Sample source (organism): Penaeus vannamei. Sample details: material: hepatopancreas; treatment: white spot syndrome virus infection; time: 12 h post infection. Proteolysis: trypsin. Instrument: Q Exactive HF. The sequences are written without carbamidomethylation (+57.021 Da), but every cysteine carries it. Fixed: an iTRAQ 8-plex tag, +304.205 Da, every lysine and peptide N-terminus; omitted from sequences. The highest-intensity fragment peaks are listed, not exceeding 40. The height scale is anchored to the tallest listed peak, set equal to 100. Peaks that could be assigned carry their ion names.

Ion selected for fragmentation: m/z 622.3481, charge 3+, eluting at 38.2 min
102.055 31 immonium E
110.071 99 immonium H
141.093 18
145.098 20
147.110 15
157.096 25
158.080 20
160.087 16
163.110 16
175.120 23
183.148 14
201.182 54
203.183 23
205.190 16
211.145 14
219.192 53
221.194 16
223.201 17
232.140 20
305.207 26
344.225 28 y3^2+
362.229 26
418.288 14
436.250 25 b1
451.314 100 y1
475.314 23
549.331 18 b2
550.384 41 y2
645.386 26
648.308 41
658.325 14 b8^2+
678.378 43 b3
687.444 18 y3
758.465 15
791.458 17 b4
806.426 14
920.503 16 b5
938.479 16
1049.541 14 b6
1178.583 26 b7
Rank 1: MLEIEEEHVK
ID confidence: very strong
Alternatives: n/a
Calculated mass: 1864.0226 Da | Cleavages seen: 9 of 9 | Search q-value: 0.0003 | Protein's organism: Penaeus vannamei | Order not shown by the fragments: none